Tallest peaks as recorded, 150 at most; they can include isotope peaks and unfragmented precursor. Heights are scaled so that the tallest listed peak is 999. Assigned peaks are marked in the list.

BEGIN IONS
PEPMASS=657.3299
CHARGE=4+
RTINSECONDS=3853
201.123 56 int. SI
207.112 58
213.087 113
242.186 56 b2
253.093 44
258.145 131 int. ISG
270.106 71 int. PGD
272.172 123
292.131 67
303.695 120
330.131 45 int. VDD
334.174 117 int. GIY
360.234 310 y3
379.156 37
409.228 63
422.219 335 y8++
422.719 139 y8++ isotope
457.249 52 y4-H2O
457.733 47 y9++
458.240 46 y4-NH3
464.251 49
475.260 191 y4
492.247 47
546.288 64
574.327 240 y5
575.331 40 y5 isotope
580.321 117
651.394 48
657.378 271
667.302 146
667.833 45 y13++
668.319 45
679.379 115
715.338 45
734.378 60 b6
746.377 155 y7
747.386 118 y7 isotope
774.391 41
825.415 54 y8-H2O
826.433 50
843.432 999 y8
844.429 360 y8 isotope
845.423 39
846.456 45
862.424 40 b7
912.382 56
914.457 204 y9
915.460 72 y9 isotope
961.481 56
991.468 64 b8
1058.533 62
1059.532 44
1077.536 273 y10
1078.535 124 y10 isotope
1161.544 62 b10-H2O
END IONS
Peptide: IKVDDYQETSISGIYAPGDVN(deam)GRK
How sure: 0.98
Modifications: deamidation on N21
Formula: C114H180N30O41
Calculated monoisotopic mass: 2625.2922 Da
Precursor error: -0.7 ppm
Share of listed intensity explained: 70%
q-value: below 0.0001
Species: Streptococcus mutans
Observed mass: 2625.290 Da

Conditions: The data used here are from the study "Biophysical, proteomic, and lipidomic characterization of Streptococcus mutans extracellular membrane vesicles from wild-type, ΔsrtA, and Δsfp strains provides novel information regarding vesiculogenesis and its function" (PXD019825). The sample is from Streptococcus mutans serotype C. The sample: material: cytoplasmic membrane; medium: Terleckyj defined medium; genotype: srtA deletion. Proteins were cut into peptides with trypsin. MS instrument: Q Exactive HF.